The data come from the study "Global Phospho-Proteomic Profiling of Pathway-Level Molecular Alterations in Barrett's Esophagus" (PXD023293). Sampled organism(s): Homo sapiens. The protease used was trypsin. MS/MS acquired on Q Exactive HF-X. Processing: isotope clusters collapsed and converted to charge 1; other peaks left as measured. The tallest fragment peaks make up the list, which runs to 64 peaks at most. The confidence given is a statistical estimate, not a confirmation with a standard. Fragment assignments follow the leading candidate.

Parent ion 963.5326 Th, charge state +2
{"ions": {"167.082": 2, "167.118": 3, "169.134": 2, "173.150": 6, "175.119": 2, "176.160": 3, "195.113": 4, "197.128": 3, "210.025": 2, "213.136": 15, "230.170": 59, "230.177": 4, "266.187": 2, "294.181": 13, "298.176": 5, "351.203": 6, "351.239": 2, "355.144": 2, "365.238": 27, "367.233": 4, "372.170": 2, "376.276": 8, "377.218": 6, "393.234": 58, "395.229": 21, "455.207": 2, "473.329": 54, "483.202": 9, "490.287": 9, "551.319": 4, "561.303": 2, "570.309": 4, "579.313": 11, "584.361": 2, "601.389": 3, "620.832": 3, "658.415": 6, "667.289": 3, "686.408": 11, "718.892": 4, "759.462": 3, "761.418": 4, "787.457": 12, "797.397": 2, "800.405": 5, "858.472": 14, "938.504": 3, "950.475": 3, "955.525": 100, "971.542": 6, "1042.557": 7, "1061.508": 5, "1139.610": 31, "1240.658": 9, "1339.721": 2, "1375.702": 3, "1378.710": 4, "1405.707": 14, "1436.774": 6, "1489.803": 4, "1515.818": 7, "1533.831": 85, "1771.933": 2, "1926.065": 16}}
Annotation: y1 (376.276) | y2 (473.329) | y3 (601.389) | y4 (761.418) | y5 (858.472) | y6 (955.525) | y7 (1042.557) | y8 (1139.610) | y8²⁺ (570.309) | y9 (1240.658) | y9²⁺ (620.832) | y10 (1339.721) | y11 (1436.774) | y11²⁺ (718.892) | y12 (1533.831) | b1 (393.234) | b2 (490.287) | b4 (686.408) | b5 (787.457) | b7 (971.542) | y3-NH3 (584.361) | y6-NH3 (938.504) | y8-H2O²⁺ (561.303) | y12-H2O (1515.818) | a1 (365.238) | a4 (658.415) | a5 (759.462) | precursor (1926.065) | PP-CO internal (167.118) | PV-CO internal (169.134) | PP internal (195.113) | PV internal (197.128) | PPV internal (294.181) | PVT internal (298.176) | PPC[+57.0215] internal (355.144) | PPVT internal (395.229) | PPC[+57.0215]Q internal (483.202) | PPVTPS internal (579.313) | PSPPC[+57.0215]Q internal (667.289) | cleaved tag (230.170)
Suggested sequence: [+229.1629]-YPPVTPSPPC[+57.0215]QPK[+229.1629]
Estimated probability: 0.99
Monoisotopic mass: 1925.0487 Da | Precursor mass error: +1.0 ppm | Matched intensity: 86% | Bonds covered: 12 of 12 | Measured neutral mass: 1925.051 Da | Order not shown by the fragments: none